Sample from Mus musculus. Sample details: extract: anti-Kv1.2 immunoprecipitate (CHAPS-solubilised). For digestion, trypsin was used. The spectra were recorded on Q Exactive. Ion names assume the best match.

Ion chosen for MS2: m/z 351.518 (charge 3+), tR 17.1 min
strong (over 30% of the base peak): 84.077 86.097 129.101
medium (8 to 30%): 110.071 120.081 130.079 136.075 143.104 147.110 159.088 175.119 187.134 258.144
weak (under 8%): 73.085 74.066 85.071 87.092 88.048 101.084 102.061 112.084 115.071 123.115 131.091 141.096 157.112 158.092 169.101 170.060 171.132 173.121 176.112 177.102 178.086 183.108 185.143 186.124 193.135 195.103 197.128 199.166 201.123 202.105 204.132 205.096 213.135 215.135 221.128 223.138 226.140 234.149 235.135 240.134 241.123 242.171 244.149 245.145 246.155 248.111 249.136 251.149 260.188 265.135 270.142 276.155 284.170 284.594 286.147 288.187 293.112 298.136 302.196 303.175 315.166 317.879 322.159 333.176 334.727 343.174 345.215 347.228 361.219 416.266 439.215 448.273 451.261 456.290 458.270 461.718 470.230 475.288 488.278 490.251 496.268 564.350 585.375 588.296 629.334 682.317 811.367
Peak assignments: 86.097 imm L/I, 129.101 y1-H2O, 136.075 imm Y, 147.110 y1, 258.144 y2-H2O, 276.155 y2, 439.215 y3, 682.317 y5, 811.367 y6
Best match: KIEGWYEK, 0.98
Mods: none
Theoretical neutral mass: 1051.5338 Da
Bond coverage: 5 of 7
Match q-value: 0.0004
Protein: Keratin, type I cytoskeletal 26 (Krt26, Q3TRJ4)
Species: Mus musculus
Order not shown by the fragments: K1-I2, G4-W5